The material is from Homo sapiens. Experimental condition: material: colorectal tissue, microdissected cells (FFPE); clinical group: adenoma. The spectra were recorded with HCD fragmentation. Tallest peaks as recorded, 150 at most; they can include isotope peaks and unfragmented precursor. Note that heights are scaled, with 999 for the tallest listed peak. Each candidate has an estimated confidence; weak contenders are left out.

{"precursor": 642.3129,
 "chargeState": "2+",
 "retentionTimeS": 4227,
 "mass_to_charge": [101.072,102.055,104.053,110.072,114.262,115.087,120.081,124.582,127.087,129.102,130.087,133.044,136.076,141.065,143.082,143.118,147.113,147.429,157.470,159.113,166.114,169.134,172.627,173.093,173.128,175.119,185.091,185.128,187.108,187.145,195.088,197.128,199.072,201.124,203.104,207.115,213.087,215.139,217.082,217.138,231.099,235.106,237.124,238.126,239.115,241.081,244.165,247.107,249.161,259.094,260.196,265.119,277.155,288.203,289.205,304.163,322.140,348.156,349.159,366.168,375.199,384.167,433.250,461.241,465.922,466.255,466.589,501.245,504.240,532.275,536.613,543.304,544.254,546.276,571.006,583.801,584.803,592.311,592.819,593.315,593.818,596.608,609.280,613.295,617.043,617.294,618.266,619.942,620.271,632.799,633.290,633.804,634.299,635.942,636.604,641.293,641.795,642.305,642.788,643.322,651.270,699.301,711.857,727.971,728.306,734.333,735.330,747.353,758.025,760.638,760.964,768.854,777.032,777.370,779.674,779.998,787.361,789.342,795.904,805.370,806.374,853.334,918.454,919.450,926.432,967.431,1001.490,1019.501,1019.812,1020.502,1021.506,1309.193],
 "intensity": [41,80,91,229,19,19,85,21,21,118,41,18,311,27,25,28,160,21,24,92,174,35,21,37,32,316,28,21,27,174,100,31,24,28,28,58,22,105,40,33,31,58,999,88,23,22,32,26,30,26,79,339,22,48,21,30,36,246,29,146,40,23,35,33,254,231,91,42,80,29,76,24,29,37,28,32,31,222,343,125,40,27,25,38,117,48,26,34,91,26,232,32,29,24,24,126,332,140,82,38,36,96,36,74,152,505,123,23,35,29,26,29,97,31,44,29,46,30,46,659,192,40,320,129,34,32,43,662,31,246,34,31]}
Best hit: TYTLATEEAER
P(correct): 0.99
Mods: none | Calculated mass: 1282.6041 Da | Protein's organism: Homo sapiens | Precursor neutral mass: 1282.611 Da | Stretches of unproven order: T1-Y2
Ions assigned: a2 237.12 | y9 1019.50 | y7 805.37 | y6 734.33 | b2 265.12 | y8 918.45 | y1 175.12 | imm Y 136.08 | y9 13C 1020.50 | b3-H2O 348.16 | y5 633.29 | y7 13C 806.37 | int. TL-CO 187.15 | b3 366.17 | y8 13C 919.45 | y6 13C 735.33 | int. TL 215.14 | a2 13C 238.13 | imm E 102.06 | y4 504.24 | y7-H2O 787.36 | y9-H2O 1001.49 | y9-H2O++ 501.25 | y3 375.20 | int. AT 173.09 | y9 13C2 1021.51 | b4-H2O 461.24 | int. TE 231.10 | int. TL-H2O 197.13 | y2 304.16 | b5-H2O 532.28 | y5 13C 634.30 | b3-H2O 13C 349.16 | int. TE-CO 203.10 | int. EE 259.09 | b2-H2O 247.11 | int. TE-H2O 213.09 | int. EE-H2O 241.08 | int. LA 185.13